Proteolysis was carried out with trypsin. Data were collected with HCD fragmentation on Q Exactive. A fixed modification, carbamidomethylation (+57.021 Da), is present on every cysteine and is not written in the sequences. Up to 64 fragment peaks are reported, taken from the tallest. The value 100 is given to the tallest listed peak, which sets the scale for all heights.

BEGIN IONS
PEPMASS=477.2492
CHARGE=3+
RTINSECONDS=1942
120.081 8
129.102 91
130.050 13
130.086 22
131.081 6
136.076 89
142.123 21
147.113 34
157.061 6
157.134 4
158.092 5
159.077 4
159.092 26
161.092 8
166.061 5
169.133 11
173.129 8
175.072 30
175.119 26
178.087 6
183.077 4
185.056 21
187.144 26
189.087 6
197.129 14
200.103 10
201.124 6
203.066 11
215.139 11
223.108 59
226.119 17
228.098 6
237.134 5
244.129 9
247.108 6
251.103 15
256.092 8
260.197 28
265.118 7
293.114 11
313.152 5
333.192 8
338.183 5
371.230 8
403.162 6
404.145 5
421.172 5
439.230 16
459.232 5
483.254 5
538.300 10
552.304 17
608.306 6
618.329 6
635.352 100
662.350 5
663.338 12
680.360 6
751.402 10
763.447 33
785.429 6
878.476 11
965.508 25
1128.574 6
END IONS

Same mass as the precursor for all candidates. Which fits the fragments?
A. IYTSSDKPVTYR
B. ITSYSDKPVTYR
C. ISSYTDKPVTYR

B.

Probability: 99%
Interpreted peaks:
136.076  Y immonium
158.092  y1-NH3
175.119  y1
187.144  a2
197.129  b2-H2O
215.139  b2
338.183  y2
439.230  y3
483.254  y8^2
538.300  y4
608.306  y10^2
618.329  y5-NH3
635.352  y5
763.447  y6
878.476  y7
965.508  y8
1128.574  y9